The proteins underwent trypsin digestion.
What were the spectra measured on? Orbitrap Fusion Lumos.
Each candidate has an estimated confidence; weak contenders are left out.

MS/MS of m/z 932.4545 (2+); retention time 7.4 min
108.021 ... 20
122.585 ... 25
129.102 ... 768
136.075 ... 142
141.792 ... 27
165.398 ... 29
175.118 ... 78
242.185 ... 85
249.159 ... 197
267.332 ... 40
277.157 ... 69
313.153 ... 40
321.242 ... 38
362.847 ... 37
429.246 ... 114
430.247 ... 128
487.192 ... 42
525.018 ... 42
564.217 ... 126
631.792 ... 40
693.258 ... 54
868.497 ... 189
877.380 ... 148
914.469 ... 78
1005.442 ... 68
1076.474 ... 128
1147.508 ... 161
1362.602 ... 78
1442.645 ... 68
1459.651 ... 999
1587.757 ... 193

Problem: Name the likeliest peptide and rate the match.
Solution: YLKPSQAAQAIENC(+57.02)DR (confident, 99%)

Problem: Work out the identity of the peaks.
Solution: 1459.651 is y(13), 249.159 is a(2), 1587.757 is y(14), 1147.508 is y(10), 877.380 is y(7), 136.075 is Y immonium, 1076.474 is y(9), 564.217 is y(4), 242.185 is int. LK, 1362.602 is y(12), 175.118 is y(1), 277.157 is b(2), 1005.442 is y(8), 1442.645 is y(13)-NH3, 693.258 is y(5)

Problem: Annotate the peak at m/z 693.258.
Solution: The annotation at m/z 693.258 is y(5), which stands for the last 5 residues (ENCDR), charge 1+.

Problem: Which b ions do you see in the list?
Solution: b2.